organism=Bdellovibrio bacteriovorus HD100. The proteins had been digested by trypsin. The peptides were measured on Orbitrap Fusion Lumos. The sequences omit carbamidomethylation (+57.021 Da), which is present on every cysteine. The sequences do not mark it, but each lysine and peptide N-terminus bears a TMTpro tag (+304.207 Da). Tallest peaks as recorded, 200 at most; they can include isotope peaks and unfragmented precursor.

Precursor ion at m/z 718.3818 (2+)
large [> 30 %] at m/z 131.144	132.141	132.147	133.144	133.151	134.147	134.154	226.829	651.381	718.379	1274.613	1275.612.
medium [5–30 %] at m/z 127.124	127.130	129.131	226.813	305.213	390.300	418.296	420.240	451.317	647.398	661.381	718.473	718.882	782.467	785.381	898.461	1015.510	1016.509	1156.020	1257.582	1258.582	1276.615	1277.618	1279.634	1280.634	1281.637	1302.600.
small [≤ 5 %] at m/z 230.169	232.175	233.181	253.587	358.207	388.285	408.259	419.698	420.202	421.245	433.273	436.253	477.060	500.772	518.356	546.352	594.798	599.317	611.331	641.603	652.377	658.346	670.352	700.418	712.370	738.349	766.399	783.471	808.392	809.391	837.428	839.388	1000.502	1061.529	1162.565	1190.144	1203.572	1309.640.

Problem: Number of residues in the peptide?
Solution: 9 residues long.

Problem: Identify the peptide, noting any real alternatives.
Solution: MYADIYTVR
Probability correct: 99%
Also possible: none

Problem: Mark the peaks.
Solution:
718.379 precursor++
134.147 reporter ion
132.147 reporter ion
132.141 reporter ion
134.154 reporter ion
131.144 reporter ion
133.151 reporter ion
651.381 y5+
133.144 reporter ion
127.124 reporter ion
785.381 b4+
129.131 reporter ion
127.130 reporter ion
305.213 intact tag
718.882 precursor++ isotope
898.461 b5+
1000.502 y8+
436.253 b1+
1061.529 b6+
358.207 y3-NH3+
766.399 y6+
408.259 a1+
599.317 b2+
1162.565 b7+
670.352 b3+

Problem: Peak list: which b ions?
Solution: b1, b2, b3, b4, b5, b6 and b7.

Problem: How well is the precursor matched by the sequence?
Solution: The error is -0.8 ppm relative to the theoretical m/z of 718.3824.

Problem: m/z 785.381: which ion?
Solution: The peak at m/z 785.381 belongs to b4+, i.e. the first 4 residues (MYAD), charge 1+.